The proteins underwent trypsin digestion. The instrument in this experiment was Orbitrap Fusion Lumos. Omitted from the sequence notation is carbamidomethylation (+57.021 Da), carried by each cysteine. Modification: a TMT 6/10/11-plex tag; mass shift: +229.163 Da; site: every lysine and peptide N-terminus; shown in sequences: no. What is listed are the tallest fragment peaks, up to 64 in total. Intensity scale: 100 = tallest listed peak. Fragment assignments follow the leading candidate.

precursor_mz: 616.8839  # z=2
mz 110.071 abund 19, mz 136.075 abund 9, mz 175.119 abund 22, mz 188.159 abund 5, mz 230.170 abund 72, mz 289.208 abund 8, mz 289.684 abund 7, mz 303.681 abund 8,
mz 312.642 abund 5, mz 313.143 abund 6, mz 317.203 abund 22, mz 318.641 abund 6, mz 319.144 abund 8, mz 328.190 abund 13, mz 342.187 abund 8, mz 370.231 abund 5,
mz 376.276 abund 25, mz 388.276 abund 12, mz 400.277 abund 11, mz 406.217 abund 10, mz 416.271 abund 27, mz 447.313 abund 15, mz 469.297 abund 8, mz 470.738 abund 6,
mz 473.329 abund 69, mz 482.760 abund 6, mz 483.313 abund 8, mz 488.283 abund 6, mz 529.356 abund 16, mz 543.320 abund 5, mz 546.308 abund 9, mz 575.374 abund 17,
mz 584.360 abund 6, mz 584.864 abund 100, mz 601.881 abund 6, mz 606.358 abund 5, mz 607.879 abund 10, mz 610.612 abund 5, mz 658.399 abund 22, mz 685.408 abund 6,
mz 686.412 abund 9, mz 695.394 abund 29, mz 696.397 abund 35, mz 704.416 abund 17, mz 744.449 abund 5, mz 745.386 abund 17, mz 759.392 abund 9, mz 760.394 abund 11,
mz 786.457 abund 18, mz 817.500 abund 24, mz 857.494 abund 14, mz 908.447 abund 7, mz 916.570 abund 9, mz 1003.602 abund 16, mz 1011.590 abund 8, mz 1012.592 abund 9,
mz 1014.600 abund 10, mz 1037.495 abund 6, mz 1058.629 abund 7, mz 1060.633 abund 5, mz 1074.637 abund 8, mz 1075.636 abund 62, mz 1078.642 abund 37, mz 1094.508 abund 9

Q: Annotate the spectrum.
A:
ion	m/z
y1 +K	376.276
y2 +A	447.313
y3 +Q	575.374
y4 +E	704.416
y5 +L	817.500
y6 +V	916.570
b1 +S	317.203
b2 +V	416.271
b3 +L	529.356
b4 +E	658.399
b5 +Q	786.457
b6 +A	857.494
y4-H2O	686.412
a1	289.208
a2	388.276
prec-H2O 2+	607.879
tag ion	230.170

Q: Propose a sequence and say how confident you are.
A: SVLEQAK - near certain

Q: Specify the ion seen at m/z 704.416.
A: At m/z 704.416 the ion is y4, which denotes the last 4 residues (EQAK), charge 1+.

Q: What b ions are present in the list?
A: b1, b2, b3, b4, b5 and b6.

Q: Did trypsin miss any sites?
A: No site was missed.